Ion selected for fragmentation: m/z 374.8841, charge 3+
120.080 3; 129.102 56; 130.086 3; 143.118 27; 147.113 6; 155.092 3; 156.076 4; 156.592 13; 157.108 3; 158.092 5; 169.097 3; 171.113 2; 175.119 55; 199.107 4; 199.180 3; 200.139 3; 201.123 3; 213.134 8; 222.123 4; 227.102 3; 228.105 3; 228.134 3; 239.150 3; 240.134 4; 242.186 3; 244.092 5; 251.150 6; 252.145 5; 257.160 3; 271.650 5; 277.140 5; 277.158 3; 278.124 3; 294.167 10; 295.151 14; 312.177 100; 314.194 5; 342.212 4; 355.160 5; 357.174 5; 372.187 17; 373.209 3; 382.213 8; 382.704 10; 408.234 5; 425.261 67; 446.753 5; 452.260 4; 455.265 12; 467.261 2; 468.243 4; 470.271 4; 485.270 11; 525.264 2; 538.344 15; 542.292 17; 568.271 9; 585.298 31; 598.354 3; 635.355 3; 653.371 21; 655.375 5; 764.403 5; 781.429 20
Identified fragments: 175.119 = y1 +R, 312.177 = y2 +H, 156.592 = y2^2, 425.261 = y3 +I, 213.134 = y3^2, 538.344 = y4 +L, 653.371 = y5 +D, 781.429 = y6 +Q, 455.265 = y7^2 +K, 342.212 = b3 +(+43.01)-GIK, 470.271 = b4 +Q, 585.298 = b5 +D, 157.108 = y1-H2O, 158.092 = y1-NH3, 294.167 = y2-H2O, 295.151 = y2-NH3, 408.234 = y3-NH3, 635.355 = y5-H2O, 764.403 = y6-NH3, 382.213 = y6-H2O^2, 382.704 = y6-NH3^2, 446.753 = y7-NH3^2, 452.260 = b4-H2O, 568.271 = b5-NH3, 242.186 = internal IK, 244.092 = internal QD, 251.150 = internal IH, 257.160 = internal KQ, 357.174 = internal QDL, 372.187 = internal KQD, 485.270 = internal IKQD
Interpretation: (+43.01)-GIKQDLIHR
How sure: firm, 99%
Mods: carbamylation on the N-terminus; Elemental formula: C48H83N17O14; Explained intensity: 70%; Bonds covered: 7 of 8; Protein match: SAP domain-containing ribonucleoprotein (SARNP, P82979); Protein positions: 29-37; Observed mass: 1121.630 Da

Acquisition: Taxonomy: Homo sapiens. Conditions of this sample: clinical group: histologically normal; time: fetal; material: testis; extract: basic reversed-phase peptide fractionation; method: basic reversed-phase fractionation, LTQ Orbitrap Elite; fraction: 23. Protease used: trypsin. The peptide ions were fragmented by HCD.